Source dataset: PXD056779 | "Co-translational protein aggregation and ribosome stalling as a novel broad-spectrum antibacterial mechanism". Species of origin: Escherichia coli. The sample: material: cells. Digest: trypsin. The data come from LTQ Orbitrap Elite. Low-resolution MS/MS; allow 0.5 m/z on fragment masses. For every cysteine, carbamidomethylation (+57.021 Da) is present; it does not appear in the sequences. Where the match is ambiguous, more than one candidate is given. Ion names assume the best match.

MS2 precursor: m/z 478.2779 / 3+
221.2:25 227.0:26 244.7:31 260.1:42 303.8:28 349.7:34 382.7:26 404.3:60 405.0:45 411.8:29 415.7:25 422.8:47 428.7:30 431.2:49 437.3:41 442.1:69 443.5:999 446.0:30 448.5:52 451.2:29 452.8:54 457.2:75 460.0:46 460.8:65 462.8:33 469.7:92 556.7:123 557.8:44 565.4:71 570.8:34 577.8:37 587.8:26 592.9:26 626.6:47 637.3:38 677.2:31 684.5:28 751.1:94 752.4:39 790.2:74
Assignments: {"260.1": "y2", "677.2": "y6", "790.2": "y7", "443.5": "y8-H2O^2+ or b4"}
Putative peptide: TNKVSLIVCSALK (probable)
Molecular formula: C62H113N17O19S
Error: -0.0 ppm
Explained intensity: 41%
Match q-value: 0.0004
Protein match: Thermoresistant gluconokinase (gntK, P46859)
Observed mass: 1431.812 Da
Order not shown by the fragments: T1-L6, V8-A11, L12-K13